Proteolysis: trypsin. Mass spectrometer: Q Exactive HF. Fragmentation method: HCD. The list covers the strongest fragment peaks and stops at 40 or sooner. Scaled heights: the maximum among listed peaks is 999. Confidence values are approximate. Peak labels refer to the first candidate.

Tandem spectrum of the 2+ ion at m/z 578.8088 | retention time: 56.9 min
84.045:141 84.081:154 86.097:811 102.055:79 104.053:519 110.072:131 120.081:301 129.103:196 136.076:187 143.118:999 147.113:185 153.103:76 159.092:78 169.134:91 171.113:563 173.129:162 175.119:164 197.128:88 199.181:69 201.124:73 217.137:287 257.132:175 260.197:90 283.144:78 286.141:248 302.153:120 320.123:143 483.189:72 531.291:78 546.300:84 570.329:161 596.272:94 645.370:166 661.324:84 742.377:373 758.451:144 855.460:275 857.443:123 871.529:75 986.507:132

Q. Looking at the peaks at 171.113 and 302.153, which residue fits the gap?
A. For a gap of 131.040, the match is methionine (M), with residue mass 131.040.

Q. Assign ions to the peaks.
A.
m/z 84.081: imm. K-17
m/z 86.097: imm. L/I
m/z 104.053: imm. M
m/z 120.081: imm. F
m/z 129.103: y1-18
m/z 136.076: imm. Y
m/z 143.118: a2
m/z 147.113: y1
m/z 153.103: b2-18
m/z 171.113: b2
m/z 260.197: y2
m/z 286.141: int LGD
m/z 302.153: b3
m/z 320.123: int GDF
m/z 483.189: int GDFY
m/z 570.329: y4
m/z 742.377: y6
m/z 855.460: y7
m/z 986.507: y8

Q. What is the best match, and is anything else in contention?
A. AVMLGDFYLK (99%)

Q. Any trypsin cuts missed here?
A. No missed sites.

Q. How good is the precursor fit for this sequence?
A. theoretical_mz=578.8072; error=+2.8 ppm.

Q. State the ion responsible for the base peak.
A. Ion: a2. m/z: 143.118. Corresponds to the first 2 residues (AV), charge 1+, minus CO.

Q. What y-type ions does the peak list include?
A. y1, y2, y4, y6, y7 and y8.